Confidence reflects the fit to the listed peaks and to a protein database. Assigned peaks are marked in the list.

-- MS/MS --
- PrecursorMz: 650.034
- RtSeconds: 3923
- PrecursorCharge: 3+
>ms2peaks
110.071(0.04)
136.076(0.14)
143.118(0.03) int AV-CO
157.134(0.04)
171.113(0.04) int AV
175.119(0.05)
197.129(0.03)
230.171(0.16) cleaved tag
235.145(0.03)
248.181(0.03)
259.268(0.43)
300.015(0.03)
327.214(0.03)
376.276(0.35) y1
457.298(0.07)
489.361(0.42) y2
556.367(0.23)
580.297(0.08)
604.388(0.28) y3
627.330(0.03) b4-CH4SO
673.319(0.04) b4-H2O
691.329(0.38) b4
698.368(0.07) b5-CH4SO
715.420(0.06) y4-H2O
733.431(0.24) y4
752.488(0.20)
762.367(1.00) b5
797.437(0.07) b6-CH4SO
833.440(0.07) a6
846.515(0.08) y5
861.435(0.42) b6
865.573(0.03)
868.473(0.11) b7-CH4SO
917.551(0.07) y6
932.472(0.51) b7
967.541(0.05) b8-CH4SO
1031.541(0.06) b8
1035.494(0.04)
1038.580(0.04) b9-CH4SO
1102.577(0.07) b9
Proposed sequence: (+229.16)-GM(+15.99)EQAVAVAIEN(+0.98)LK(+229.16)
Conf.: firm
Formula: C79[13C]8H148N18[15N]2O27S; Calculated monoisotopic mass: 1947.0753 Da; Intensity explained: 76%; Bond coverage: 10 of 13; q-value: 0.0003

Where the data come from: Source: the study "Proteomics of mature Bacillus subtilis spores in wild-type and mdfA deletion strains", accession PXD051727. Origin (species): Bacillus subtilis PY79. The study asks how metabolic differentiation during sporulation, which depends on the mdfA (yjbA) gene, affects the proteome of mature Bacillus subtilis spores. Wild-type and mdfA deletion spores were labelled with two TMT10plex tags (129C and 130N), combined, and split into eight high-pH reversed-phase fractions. The enzyme used for digestion was trypsin. Instrument for these spectra: Orbitrap Fusion.